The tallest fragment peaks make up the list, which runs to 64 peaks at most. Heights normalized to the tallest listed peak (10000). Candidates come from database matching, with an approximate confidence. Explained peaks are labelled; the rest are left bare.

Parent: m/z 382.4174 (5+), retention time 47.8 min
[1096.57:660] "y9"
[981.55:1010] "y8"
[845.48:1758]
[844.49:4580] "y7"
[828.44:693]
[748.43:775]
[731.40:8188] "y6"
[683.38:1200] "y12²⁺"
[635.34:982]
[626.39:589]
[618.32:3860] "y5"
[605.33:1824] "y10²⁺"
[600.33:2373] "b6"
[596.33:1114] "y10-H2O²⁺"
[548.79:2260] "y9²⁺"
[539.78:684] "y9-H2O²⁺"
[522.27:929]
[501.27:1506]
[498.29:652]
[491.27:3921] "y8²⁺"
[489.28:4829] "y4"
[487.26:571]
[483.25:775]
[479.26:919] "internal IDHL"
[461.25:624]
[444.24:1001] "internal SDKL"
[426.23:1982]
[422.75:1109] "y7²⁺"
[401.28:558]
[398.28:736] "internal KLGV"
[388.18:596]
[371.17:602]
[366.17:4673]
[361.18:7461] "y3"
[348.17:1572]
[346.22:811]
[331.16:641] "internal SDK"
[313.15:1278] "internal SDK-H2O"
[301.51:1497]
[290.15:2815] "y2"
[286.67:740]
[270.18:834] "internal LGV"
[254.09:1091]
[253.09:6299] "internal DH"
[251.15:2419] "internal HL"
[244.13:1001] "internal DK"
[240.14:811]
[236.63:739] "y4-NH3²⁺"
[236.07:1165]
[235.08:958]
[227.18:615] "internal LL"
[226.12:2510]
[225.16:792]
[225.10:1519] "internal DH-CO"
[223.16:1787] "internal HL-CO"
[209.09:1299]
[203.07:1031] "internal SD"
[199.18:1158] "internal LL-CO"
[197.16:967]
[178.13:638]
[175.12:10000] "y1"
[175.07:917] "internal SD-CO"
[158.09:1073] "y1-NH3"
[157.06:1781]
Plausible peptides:
- VSDKLGVIDHLLEKADR [high, 99%]
Modifications: none
Formula: C83H142N24O27
Intensity explained: 70%
Bonds covered: 12 of 16
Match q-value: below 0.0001
Protein match: Phosphoglycerate kinase (pgk, A0ABY6I3F0)
Location: 203-219
Precursor neutral mass: 1907.051 Da

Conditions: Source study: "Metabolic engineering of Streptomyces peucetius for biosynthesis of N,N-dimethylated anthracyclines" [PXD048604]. Sample origin: Streptomyces peucetius subsp. caesius. The digesting enzyme was trypsin. The mass spectrometer used was Q Exactive HF, with HCD as the fragmentation method.